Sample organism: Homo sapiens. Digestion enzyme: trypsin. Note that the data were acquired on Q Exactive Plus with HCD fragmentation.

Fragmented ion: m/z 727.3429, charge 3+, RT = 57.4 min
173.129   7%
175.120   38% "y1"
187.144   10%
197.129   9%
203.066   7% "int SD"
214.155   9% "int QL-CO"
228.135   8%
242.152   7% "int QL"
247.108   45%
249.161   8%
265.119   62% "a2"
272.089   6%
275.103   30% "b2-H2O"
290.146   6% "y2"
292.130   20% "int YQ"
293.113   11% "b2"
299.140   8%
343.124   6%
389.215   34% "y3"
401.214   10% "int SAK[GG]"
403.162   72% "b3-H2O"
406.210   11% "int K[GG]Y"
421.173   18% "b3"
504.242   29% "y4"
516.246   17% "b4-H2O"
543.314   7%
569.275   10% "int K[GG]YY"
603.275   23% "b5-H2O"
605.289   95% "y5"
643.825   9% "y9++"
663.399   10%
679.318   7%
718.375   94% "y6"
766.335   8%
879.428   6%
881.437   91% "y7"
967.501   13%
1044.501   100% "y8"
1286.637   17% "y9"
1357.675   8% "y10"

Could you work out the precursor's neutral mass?
The expression (m/z − 1.00728) × 3 evaluates to 2179.007 Da.

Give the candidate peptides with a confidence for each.
EYQLSDSAK[GG]YYLTDVDR (firm)

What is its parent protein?
Guanine nucleotide-binding protein subunit alpha-11 (GNA11, P29992), residues 150 to 166.

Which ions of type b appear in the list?
b2 and b3.

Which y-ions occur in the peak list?
y1, y2, y3, y4, y5, y6, y7, y8, y9 and y10.

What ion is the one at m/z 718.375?
m/z 718.375 is assigned as y6, that is, the last 6 residues (LTDVDR), charge 1+.